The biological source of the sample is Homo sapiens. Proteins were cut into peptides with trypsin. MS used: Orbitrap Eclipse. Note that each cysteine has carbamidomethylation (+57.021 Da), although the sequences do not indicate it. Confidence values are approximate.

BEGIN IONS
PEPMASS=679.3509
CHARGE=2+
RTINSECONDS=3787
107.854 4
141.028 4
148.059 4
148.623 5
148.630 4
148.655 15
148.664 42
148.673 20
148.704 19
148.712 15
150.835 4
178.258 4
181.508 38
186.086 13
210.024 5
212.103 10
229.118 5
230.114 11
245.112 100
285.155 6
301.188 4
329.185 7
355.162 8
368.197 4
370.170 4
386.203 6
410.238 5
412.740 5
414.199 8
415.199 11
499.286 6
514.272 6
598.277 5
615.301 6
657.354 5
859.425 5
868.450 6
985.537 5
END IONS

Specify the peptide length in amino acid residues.
14 amino acid residues.

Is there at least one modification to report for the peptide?
Nope.

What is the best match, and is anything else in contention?
ASAVGIGTTQVQPE
Certainty: almost certain, 99%
Could also be: n/a

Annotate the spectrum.
148.06: y1; 212.10: b3-H2O; 230.11: b3; 245.11: y2; 301.19: a4; 329.19: b4; 355.16: y3-H2O; 368.20: b5-H2O; 386.20: b5; 499.29: b6; 657.35: b8; 859.43: y8; 868.45: b10-H2O; 985.54: b11

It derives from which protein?
MICOS complex subunit MIC60 (IMMT, Q16891), residues 745 to 758.

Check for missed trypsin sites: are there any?
None.